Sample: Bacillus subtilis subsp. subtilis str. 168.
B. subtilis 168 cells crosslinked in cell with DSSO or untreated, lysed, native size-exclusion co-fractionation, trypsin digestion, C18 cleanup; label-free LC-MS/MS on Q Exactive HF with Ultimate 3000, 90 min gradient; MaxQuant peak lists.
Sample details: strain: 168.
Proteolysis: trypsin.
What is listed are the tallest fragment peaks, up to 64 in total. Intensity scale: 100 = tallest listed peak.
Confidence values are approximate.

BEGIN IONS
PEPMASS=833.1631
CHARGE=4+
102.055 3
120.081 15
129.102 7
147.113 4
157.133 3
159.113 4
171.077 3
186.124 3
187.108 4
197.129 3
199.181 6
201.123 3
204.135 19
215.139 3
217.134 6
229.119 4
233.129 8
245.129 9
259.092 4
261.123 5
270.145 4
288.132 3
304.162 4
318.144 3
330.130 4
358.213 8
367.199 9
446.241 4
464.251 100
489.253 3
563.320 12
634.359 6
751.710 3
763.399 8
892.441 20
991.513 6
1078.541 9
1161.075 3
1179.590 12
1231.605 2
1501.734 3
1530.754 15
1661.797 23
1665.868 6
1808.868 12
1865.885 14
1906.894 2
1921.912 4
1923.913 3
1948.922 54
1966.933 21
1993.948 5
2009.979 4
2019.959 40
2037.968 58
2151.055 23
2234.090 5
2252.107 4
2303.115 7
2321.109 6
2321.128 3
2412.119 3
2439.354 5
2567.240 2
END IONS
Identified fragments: 147.113 -> y1; 204.135 -> y2; 367.199 -> y3; 464.251 -> y4; 563.320 -> y5; 634.359 -> y6; 763.399 -> y7; 892.441 -> y8; 991.513 -> y9; 1078.541 -> y10; 1179.590 -> y11; 245.129 -> b2; 358.213 -> b3; 489.253 -> b4; 1231.605 -> b10; 1530.754 -> b13; 1661.797 -> b14; 1808.868 -> b15; 1865.885 -> b16; 1966.933 -> b17; 2037.968 -> b18; 2151.055 -> b19; 2252.107 -> b20; 2567.240 -> b23; 129.102 -> y1-H2O; 186.124 -> y2-H2O; 187.108 -> y2-NH3; 446.241 -> y4-H2O; 1948.922 -> b17-H2O; 2019.959 -> b18-H2O; 2234.090 -> b20-H2O; 2321.128 -> b21-H2O; 1161.075 -> b21-H2O²⁺; 217.134 -> a2; 2009.979 -> a18; 197.129 -> internal-VP; 201.123 -> internal-VE-CO; 215.139 -> internal-IT; 229.119 -> internal-VE; 233.129 -> internal-PY-CO; 259.092 -> internal-EE; 261.123 -> internal-PY; 318.144 -> internal-PYG; 330.130 -> internal-EEA; 102.055 -> immonium E; 120.081 -> immonium F
Assignment: PFLMKPNHHELGEMFGTAITSVEEAVPYGK (0.99)
Modifications: none; Molecular formula: C151H229N37O44S2; Theoretical neutral mass: 3328.6261 Da; Precursor mass error: -0.8 ppm; Matched intensity: 89%; Backbone bonds with an ion: 21 of 29; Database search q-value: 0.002; Organism: Bacillus subtilis; Observed mass: 3328.623 Da